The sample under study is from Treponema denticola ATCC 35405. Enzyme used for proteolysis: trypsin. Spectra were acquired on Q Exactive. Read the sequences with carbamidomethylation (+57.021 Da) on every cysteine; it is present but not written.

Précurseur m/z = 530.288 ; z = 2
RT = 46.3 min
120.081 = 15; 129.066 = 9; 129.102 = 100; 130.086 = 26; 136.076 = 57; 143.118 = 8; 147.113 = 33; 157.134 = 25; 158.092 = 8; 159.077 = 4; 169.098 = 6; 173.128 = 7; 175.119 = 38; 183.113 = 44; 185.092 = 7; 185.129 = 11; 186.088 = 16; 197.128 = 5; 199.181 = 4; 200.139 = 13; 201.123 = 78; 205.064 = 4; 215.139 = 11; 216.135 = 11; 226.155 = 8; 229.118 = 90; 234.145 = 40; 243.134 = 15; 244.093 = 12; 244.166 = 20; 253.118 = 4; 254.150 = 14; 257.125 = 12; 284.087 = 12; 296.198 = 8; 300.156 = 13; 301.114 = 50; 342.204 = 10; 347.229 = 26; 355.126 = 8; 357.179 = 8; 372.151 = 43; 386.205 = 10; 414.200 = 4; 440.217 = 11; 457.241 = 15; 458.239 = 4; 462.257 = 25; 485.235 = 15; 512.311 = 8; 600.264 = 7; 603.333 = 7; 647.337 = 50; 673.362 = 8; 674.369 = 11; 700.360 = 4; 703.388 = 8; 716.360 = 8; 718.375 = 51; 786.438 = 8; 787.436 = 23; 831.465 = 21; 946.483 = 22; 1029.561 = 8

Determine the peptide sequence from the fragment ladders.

From precursor m/z 530.288 and charge 2+, the neutral mass comes to 1058.561 Da.

y-ion ladder, read starting at the C-terminus, from H2O plus a proton (19.018):
y1 147.113: +128.095 = K
y2 234.145: +87.032 = S
y3 347.229: +113.084 = L/I
y4 462.257: +115.028 = D
y6 647.337: +185.080 = possibly A + N, or G + Q
y7 718.375: +71.038 = A
y8 831.465: +113.090 = L/I
y9 946.483: +115.018 = D
The last y ion falls 113.09 short of MH+, which corresponds to L/I

Take a proton (1.007) as the start and read the b series from the N-terminus:
b2 229.118: +228.111 = possibly D + L/I, or E + V, or M + P
b3 342.204: +113.086 = L/I

So far the sequence reads LDLA<gap 185.080>DLSK, with masses in place of the unread parts. I and L are not distinguished.

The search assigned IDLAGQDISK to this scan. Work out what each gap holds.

GQ accounts for the 185.080 gap (calc. 185.080).
The whole peptide comes to 1058.561 Da, against 1058.561 measured.

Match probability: 99%
Marked peaks: 129.102 [y1-H2O+] | 130.086 [y1-NH3+] | 147.113 [y1+] | 201.123 [a2+] | 216.135 [y2-H2O+] | 229.118 [b2+] | 234.145 [y2+] | 257.125 [internal AGQ] | 300.156 [internal DLA] | 301.114 [internal GQD] | 342.204 [b3+] | 347.229 [y3+] | 357.179 [internal QDI] | 372.151 [internal AGQD] | 414.200 [internal GQDI] | 462.257 [y4+] | 647.337 [y6+] | 700.360 [y7-H2O+] | 718.375 [y7+] | 831.465 [y8+] | 946.483 [y9+]